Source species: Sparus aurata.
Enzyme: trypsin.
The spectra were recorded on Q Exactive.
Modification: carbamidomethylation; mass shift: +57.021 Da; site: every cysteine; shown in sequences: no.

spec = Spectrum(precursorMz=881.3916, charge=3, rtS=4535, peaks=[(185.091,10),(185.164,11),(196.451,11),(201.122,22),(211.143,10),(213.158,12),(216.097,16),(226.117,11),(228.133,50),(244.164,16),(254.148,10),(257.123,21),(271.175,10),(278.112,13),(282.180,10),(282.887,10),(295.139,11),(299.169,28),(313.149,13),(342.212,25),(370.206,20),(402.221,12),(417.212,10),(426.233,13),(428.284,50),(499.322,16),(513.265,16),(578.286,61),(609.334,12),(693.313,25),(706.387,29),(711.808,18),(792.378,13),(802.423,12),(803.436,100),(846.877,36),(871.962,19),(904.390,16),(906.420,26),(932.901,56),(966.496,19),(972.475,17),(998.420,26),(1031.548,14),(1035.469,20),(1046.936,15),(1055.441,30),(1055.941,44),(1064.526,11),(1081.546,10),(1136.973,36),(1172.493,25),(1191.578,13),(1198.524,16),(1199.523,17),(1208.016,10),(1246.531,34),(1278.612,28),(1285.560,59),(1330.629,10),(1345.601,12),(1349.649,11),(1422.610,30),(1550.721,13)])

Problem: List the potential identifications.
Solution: GGIAAYNMGDGNVHSYENVDGSTTGR
Confidence: 99%

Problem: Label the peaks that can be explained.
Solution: 578.286 y6; 1285.560 y12; 932.901 y18²⁺; 228.133 b3; 1055.941 y20²⁺ M+1; 846.877 y16²⁺; 1136.973 y21²⁺; 1422.610 y13; 1055.441 y20²⁺; 299.169 b4; 998.420 y19²⁺; 906.420 y9; 1172.493 y22²⁺; 693.313 y7; 342.212 a5; 370.206 b5; 1035.469 y10; 711.808 y13²⁺; 1199.523 y11 M+1; 1198.524 y11; 904.390 y17²⁺; 1046.936 y20-NH3²⁺; 278.112 internal YN; 792.378 y8; 271.175 a4; 1208.016 y23²⁺

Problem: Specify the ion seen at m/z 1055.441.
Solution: The ion observed at m/z 1055.441 is y20²⁺. It represents the last 20 residues (NMGDGNVHSYENVDGSTTGR), charge 2+.

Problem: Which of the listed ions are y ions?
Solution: y6, y7, y8, y9, y10, y11, y12, y13, y16, y17, y18, y19, y20, y21, y22 and y23.